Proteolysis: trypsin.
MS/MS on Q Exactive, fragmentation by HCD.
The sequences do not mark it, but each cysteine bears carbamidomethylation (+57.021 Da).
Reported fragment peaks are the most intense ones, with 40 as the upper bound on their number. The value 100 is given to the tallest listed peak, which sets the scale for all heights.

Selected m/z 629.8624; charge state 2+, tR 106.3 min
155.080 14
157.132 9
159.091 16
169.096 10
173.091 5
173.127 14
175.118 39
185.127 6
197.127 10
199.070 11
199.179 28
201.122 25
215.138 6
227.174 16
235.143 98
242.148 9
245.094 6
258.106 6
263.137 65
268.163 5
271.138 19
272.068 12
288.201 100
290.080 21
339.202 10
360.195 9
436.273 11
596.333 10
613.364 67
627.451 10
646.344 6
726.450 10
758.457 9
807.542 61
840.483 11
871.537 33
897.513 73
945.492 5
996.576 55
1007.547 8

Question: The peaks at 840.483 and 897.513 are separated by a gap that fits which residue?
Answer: Between the peaks lies a gap of 57.030, matching glycine (G), for which the residue mass is 57.021.

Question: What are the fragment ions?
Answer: 175.118 y1, 235.143 a2, 263.137 b2, 271.138 internal VGN, 288.201 y2, 596.333 y5-NH3, 613.364 y5, 726.450 y6, 840.483 y7, 897.513 y8, 996.576 y9

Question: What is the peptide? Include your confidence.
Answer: VYVGNLPLDIR
Posterior probability: 99%

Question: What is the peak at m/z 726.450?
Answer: The ion y6 gives the peak at m/z 726.450; it corresponds to the last 6 residues (LPLDIR), charge 1+.

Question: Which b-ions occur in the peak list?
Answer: b2.

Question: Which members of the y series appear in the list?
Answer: y1, y2, y5, y6, y7, y8 and y9.

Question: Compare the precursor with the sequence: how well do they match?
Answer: The calculated m/z equals 629.8613; accordingly, the error equals +1.7 ppm.